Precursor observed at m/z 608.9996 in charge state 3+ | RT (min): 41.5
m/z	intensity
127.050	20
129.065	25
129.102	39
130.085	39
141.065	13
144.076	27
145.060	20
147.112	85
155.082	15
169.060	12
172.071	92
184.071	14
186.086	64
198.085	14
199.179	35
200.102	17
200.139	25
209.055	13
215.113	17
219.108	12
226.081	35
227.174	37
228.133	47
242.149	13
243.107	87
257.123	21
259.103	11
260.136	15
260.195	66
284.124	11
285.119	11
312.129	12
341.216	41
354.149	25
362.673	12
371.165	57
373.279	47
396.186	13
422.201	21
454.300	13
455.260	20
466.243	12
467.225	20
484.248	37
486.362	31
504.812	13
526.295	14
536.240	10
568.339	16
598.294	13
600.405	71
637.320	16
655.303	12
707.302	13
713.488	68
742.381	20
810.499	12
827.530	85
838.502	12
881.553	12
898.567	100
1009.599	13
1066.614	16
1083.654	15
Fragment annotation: int. GS-18 at 127.050; int. GA at 129.065; y1-18 at 129.102; y1-17 at 130.085; a2 at 144.076; int. GS at 145.060; y1 at 147.112; b2 at 172.071; int. GQ at 186.086; int. LL-28 at 199.179; int. AQ at 200.102; int. LN-28 at 200.139; a3 at 215.113; b3-17 at 226.081; int. LL at 227.174; int. LN at 228.133; int. QL at 242.149; b3 at 243.107; int. GAQ at 257.123; int. NGS at 259.103; y2 at 260.195; int. LNL at 341.216; b4 at 371.165; y3 at 373.279; int. LNLL at 454.300; int. NLNL at 455.260; b5-18 at 466.243; b5-17 at 467.225; b5 at 484.248; y4 at 486.362; b6 at 598.294; y5 at 600.405; y6 at 713.488; y7-17 at 810.499; y7 at 827.530; y8 at 898.567; y9-17 at 1009.599; y10-17 at 1066.614; y10 at 1083.654
Assignment: NGAQLNGSGQANLNLLLK [99%]
PTMs: none | Molecular formula: C77H133N25O26 | Calculated monoisotopic mass: 1823.9854 Da | Precursor mass error: -4.6 ppm | Residues the ladder does not order: N1-G2, G7-S8, G9-Q10

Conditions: Digestion enzyme: trypsin. Instrument: Orbitrap Exploris 480 (fragmentation by HCD).